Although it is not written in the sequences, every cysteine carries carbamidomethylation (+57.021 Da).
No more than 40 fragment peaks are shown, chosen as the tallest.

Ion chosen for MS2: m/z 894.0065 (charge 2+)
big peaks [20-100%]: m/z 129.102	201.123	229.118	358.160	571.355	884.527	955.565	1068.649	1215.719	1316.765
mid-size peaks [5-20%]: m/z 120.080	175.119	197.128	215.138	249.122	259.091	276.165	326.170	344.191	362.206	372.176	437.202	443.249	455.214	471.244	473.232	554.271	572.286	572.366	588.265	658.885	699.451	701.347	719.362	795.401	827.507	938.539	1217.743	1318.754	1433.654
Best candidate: VEELTFIAGQKPVVTR, firm, 99%
Formula: C81H135N21O24; Theoretical neutral mass: 1785.9989 Da; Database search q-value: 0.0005; Protein: Large ribosomal subunit protein uL5 (rplE, P12877); Position in protein: 54-69; Precursor neutral mass: 1785.998 Da; Specificity: one end was not made by the enzyme; Order not shown by the fragments: V1-E2, P12-V14
Annotation:
y1	175.119
y2	276.165
y5	571.355
y6	699.451
y7	827.507
y8	884.527
y9	955.565
y10	1068.649
y11	1215.719
y12	1316.765
y12++	658.885
b2	229.118
b3	358.160
b4	471.244
b5	572.286
b6	719.362
y9-NH3	938.539
b6-H2O	701.347
a2	201.123
a4	443.249
int(PV)	197.128
int(LT)	215.138
int(TF)	249.122
int(EE)	259.091
int(LTF)	362.206
int(EEL)	372.176
imm(F)	120.080

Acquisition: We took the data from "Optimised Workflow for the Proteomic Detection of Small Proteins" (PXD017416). The material is from Bacillus subtilis subsp. subtilis str. 168. Sample details: strain: 168 trp+; material: cells (intracellular proteins); extract: Lys-C digest; method: Q Exactive, HCD. The technique used to fragment the peptides was HCD.